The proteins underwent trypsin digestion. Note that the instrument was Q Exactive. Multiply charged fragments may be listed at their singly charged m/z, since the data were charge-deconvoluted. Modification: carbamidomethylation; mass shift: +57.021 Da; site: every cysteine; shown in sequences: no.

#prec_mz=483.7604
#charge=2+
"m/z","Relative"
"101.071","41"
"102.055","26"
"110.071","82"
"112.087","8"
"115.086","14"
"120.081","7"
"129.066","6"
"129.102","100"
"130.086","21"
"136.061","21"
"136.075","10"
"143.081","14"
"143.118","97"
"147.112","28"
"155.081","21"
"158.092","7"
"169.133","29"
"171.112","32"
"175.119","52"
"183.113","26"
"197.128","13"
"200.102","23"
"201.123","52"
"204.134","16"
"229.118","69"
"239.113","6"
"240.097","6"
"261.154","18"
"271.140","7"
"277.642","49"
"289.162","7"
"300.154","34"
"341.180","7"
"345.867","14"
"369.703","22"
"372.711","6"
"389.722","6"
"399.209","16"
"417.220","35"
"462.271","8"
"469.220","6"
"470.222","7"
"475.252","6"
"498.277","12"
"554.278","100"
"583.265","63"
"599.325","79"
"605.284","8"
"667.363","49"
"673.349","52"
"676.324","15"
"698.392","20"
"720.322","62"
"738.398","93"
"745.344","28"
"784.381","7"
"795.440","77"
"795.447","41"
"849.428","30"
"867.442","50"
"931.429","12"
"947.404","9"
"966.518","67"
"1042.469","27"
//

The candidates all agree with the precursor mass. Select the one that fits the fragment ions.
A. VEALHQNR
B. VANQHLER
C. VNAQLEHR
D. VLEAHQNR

Option A.

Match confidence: near certain
Marked peaks: 101.071: imm. Q | 102.055: imm. E | 110.071: imm. H | 112.087: imm. R-17 | 158.092: y1-17 | 175.119: y1 | 201.123: a2 | 229.118: b2 | 277.642: y4(2+) | 289.162: y2 | 300.154: b3 | 369.703: y6(2+) | 399.209: y3-18 | 417.220: y3 | 554.278: y4 | 667.363: y5 | 738.398: y6 | 849.428: y7-18 | 867.442: y7